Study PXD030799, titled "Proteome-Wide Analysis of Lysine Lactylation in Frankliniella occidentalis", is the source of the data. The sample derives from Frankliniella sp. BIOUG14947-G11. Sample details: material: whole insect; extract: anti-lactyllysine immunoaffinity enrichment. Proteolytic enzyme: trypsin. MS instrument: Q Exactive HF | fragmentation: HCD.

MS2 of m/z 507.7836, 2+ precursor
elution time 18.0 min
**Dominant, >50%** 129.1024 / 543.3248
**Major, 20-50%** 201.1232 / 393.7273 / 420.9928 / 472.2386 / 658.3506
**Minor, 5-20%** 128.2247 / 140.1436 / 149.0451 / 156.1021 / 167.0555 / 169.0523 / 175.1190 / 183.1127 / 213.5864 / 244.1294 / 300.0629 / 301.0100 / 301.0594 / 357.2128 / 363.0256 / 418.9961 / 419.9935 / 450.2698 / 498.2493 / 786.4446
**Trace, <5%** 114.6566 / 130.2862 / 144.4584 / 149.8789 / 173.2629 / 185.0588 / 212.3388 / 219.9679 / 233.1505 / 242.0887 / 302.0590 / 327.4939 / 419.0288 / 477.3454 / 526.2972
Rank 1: DLKDPAK[Lactyl]R
Match probability: 0.90
Could also be: none in contention
Molecular formula: C43H75N13O15
Precursor error: +2.1 ppm
Backbone bonds with an ion: 5 of 7
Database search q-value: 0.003
Matched peaks: y1 = 175.1190; a2 = 201.1232; int. KD = 244.1294; b3 = 357.2128; y6^2 = 393.7273; y7^2 = 450.2698; b4 = 472.2386; y4-NH3 = 526.2972; y4 = 543.3248; y5 = 658.3506; y6 = 786.4446